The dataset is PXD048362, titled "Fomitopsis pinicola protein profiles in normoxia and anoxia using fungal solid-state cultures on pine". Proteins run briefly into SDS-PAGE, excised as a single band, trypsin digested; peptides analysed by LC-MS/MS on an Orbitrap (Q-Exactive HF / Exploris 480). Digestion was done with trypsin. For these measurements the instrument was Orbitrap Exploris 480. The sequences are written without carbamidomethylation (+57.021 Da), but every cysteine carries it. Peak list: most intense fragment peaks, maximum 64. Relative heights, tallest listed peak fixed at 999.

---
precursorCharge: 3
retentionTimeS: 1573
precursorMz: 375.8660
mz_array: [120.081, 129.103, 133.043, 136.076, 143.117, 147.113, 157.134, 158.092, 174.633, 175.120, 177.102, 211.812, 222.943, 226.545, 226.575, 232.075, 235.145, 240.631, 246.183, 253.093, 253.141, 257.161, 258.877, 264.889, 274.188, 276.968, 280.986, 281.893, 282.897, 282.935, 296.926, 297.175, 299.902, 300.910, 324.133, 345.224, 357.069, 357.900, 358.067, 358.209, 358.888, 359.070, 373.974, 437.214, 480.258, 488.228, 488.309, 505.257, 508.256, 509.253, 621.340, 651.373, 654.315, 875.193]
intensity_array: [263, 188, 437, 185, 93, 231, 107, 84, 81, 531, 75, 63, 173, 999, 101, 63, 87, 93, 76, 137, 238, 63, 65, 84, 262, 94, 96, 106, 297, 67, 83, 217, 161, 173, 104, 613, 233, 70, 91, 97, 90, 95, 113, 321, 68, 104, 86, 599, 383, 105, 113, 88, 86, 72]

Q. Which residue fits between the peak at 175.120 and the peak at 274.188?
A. The step is 99.068; valine (V) has residue mass 99.068 and matches it.

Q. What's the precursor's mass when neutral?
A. 1124.576 Da = 3 × (m/z − 1.00728).

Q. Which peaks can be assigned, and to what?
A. 133.043 -> imm(C(cam)), 157.134 -> a2, 158.092 -> y1-NH3, 175.120 -> y1, 257.161 -> y2-NH3, 274.188 -> y2, 324.133 -> internal HDA, 345.224 -> y3, 437.214 -> b4, 480.258 -> a5, 488.228 -> y4-NH3, 505.257 -> y4, 508.256 -> b5, 621.340 -> b6

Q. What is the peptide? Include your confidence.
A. ALHDALCAVR (almost certain)

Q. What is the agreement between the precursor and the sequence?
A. m/z calculated: 375.8660. Resulting error: +0.1 ppm.

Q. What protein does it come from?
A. T-complex protein 1 subunit epsilon (DAEQUDRAFT_505123, A0A165T836, Daedalea quercina), residues 402 to 411; the same sequence is also encoded elsewhere (other genes: 1).

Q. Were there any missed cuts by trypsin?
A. None present.